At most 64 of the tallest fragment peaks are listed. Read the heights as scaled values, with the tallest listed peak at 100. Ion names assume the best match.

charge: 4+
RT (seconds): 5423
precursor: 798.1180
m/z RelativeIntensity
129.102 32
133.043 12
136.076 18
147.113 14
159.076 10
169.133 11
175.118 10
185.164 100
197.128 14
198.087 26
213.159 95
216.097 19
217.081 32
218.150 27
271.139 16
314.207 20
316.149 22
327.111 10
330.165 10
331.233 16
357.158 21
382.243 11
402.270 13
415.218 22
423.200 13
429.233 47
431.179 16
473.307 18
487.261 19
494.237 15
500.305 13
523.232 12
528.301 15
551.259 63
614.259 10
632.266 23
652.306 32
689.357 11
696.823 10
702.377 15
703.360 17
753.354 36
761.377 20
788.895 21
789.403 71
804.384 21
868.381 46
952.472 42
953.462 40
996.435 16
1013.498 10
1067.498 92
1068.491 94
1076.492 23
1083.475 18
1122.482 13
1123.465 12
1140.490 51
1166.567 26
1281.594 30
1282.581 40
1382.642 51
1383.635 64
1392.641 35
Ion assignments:
- y1+ +R, 175.118
- y3+ +M[+15.9949]T, 423.200
- y4+ +A, 494.237
- y5+ +G, 551.259
- y6+ +T, 652.306
- y7+ +T, 753.354
- y8+ +D, 868.381
- y9+ +Q, 996.435
- y10+ +S, 1083.475
- y11+ +G, 1140.490
- b2+ +AS, 159.076
- b3+ +G, 216.097
- b7+, 632.266
- b11+, 1013.498
- b14+ +YSE, 1392.641
- b14++, 696.823
- y5-CH4SO+, 487.261
- y7-CH4SO+, 689.357
- y8-CH4SO+, 804.384
- y11-CH4SO+, 1076.492
- y11-H2O+, 1122.482
- y11-NH3+, 1123.465
- b3-H2O+, 198.087
- b7-H2O+, 614.259
- internal-PVC[+57.0215], 357.158
- internal-GVKP, 382.243
- imm(C(cam)), 133.043
- imm(Y), 136.076
ID: ASGMEGVKPGVYSEPVC[+57.0215]TTVGSQDTTGAM[+15.9949]TR
P(correct): 99%
Molecular formula: C130H213N37O50S3
Precursor error: +0.2 ppm
Share of listed intensity explained: 34%
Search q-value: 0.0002
Neutral mass: 3188.443 Da

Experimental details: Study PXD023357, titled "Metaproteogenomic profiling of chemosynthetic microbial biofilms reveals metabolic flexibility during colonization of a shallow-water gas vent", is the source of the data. The protein sample was treated with trypsin for digestion.